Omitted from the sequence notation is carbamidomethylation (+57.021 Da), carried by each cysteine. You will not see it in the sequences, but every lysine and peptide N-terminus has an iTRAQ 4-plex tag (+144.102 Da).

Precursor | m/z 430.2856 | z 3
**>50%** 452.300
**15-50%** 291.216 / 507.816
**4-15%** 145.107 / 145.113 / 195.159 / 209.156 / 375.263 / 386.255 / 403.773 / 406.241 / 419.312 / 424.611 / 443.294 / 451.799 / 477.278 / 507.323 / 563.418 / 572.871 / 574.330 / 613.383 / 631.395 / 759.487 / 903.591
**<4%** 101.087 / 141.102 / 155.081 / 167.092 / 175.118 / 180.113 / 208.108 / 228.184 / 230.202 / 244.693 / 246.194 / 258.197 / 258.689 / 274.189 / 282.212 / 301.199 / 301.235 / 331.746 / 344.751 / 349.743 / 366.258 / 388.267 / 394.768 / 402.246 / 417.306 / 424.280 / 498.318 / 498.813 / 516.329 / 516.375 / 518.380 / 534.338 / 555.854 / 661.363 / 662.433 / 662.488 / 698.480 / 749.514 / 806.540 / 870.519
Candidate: LQPGSVKK (fairly high)
Precursor error: +8.5 ppm; Order not fixed by the main ion series: none
Labelled peaks:
452.300	y6 2+
291.216	y1
507.816	y7-NH3 2+
403.773	y5 2+
507.323	y7-H2O 2+
563.418	y2
375.263	y4 2+
443.294	y6-H2O 2+
424.611	parent-NH3 3+
613.383	internal PGSVK
386.255	b2
903.591	y6
331.746	y3 2+
258.197	b1
806.540	y5
424.280	parent-H2O 3+
366.258	y4-H2O 2+
394.768	y5-H2O 2+
230.202	a1
662.488	y3
274.189	y1-NH3
749.514	y4
282.212	y2 2+
516.329	y7 2+
155.081	internal PG

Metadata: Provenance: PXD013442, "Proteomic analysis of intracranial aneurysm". Sample: Homo sapiens. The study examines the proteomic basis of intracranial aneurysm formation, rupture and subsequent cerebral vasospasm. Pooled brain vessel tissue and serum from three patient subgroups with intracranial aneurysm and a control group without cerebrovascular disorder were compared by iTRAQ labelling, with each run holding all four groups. Recorded for this sample: material: brain vessel tissue; groups in itraq mix: control and three intracranial aneurysm subgroups (pooled). The proteins had been digested by trypsin. The mass spectrometer used was LTQ Orbitrap, with HCD as the fragmentation method.